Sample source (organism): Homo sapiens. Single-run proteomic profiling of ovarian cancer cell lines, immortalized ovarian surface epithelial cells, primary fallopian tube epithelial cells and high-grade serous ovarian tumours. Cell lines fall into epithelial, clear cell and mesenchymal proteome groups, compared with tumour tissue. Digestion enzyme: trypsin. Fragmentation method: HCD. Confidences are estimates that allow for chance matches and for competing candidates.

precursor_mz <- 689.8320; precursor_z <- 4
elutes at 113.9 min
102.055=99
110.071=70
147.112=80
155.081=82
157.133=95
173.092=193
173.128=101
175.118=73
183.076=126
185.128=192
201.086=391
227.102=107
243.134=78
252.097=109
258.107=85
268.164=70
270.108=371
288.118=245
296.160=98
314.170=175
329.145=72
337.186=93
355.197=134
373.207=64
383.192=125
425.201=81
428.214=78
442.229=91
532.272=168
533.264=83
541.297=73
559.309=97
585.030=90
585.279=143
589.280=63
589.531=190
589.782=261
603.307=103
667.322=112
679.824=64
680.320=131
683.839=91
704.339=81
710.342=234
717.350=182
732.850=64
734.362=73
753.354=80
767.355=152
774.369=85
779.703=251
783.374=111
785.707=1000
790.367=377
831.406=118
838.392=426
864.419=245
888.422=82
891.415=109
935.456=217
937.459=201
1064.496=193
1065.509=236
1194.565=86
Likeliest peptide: EASLPEGPGQQGHTPQLHTPSSSQER selected as M+1
Certainty: 90%
PTMs: none | Molecular formula: C114H179N37O43 | Share of listed intensity explained: 50% | Source protein: Specifically androgen-regulated gene protein (SARG, Q9BW04) | Organism: Homo sapiens | Measured neutral mass: 2755.299 Da (M+1 peak) | Stretches of unproven order: E1-A2, G7-G9, G12-H13, P15-L17, P20-S21, S22-E25
Fragment annotation: y1 at 175.12 | y7 at 790.37 | y8 at 891.42 | y12²⁺ at 683.84 | y13²⁺ at 734.36 | y15²⁺ at 831.41 | y20³⁺ at 710.34 | y21³⁺ at 753.35 | y22³⁺ at 785.71 | b2 at 201.09 | b3 at 288.12 | b9 at 838.39 | b17²⁺ at 864.42 | b21³⁺ at 717.35 | b2-H2O at 183.08 | b3-H2O at 270.11 | b4-H2O at 383.19 | a1 at 102.06 | a2 at 173.09 | int. GP at 155.08 | int. PE at 227.10 | int. QE at 258.11 | immonium H at 110.07